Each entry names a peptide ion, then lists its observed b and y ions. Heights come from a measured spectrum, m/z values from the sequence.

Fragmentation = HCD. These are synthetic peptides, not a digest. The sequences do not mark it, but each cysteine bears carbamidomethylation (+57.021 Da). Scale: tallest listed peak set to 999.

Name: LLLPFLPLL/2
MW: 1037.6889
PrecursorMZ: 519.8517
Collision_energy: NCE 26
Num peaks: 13
132.102 420 y1
227.175 529 b2
245.186 170 y2
340.259 120 b3
342.239 999 y3
437.312 50 b4
455.323 100 y4
584.381 450 b5
697.465 929 b6
699.444 250 y6
794.517 140 b7
812.528 150 y7
907.602 170 b8

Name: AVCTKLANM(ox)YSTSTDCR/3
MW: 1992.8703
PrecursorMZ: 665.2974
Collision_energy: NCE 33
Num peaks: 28
171.113 340 b2
175.119 130 y1
331.143 120 b3
335.150 999 y2
370.156 10 y6++
372.707 20 b7++
429.729 20 b8++
432.191 30 b4
450.177 100 y3
551.224 180 y4
560.286 10 b5
638.256 390 y5
673.370 60 b6
739.304 589 y6
744.407 60 b7
781.851 50 y13++
826.336 749 y7
830.371 50 b15++
832.374 50 y14++
858.450 110 b8
912.390 110 y15++
989.399 340 y8
1005.486 60 b9
1136.435 30 y9
1168.549 10 b10
1250.478 40 y10
1321.515 70 y11
1434.599 30 y12

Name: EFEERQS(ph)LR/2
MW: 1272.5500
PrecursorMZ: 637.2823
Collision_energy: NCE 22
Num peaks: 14
175.119 340 y1
288.203 999 y2
370.184 50 y5++
406.161 50 b3
434.705 250 y6++
455.201 180 y3
499.227 130 y7++
572.761 220 y8++
583.260 90 y4
691.305 110 b5
739.361 90 y5
819.363 120 b6
868.404 80 y6
986.362 170 b7

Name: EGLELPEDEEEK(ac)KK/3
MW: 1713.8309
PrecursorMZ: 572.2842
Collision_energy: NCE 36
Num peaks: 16
147.113 70 y1
187.071 100 b2
275.208 70 y2
300.155 90 b3
429.198 40 b4
445.313 120 y3
474.238 40 y7++
538.759 70 y8++
574.356 80 y4
587.285 999 y9++
643.827 80 y10++
703.398 80 y5
832.441 110 y6
947.468 290 y7
1076.511 200 y8
1173.563 130 y9